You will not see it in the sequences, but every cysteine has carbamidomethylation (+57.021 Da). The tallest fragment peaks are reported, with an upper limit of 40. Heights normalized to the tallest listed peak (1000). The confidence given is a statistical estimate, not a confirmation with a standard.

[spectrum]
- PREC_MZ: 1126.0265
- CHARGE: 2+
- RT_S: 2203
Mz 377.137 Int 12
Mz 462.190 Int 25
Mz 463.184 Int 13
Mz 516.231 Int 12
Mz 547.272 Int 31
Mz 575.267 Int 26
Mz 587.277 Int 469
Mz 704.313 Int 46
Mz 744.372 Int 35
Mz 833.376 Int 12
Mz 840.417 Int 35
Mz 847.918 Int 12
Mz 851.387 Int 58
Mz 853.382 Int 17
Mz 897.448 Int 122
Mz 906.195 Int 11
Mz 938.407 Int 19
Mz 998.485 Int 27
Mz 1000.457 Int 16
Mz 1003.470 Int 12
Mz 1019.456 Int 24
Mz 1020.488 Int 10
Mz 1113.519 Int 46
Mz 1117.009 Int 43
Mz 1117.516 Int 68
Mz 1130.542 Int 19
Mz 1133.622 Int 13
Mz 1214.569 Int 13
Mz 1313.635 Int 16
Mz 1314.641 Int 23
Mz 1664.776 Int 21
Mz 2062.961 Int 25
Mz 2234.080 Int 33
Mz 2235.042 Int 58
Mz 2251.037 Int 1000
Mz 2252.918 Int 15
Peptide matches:
1) TSSGELEFSVTDTGPGVPEADR	almost certain
Modified residues: none | Chemical formula: C94H147N25O39 | Share of listed intensity explained: 88% | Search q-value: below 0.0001 | Protein match: histidine kinase (CCNA_02842, A0A0H3CAU7) | Taxon: Caulobacter vibrioides | Observed mass: 2250.038 Da | Order not fixed by the main ion series: T1-S2, S3-E5, P15-V17, P18-R22
Explained peaks:
* 462.19 = b5
* 547.27 = a6
* 575.27 = b6
* 587.28 = y5
* 704.31 = b7
* 833.38 = b8-H2O
* 840.42 = y8
* 851.39 = b8
* 897.45 = y9
* 938.41 = b9
* 998.49 = y10
* 1019.46 = b10-H2O
* 1113.52 = y11
* 1117.01 = p-H2O²⁺
* 1117.52 = p-NH3²⁺
* 1214.57 = y12
* 1313.64 = y13
* 1314.64 = y13+i
* 1664.78 = b17
* 2062.96 = y20
* 2251.04 = p

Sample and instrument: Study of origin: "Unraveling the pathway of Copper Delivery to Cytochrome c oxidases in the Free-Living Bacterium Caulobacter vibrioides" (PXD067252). Sample source (organism): Caulobacter vibrioides NA1000. Protein cleavage by trypsin. Recorded on timsTOF Pro.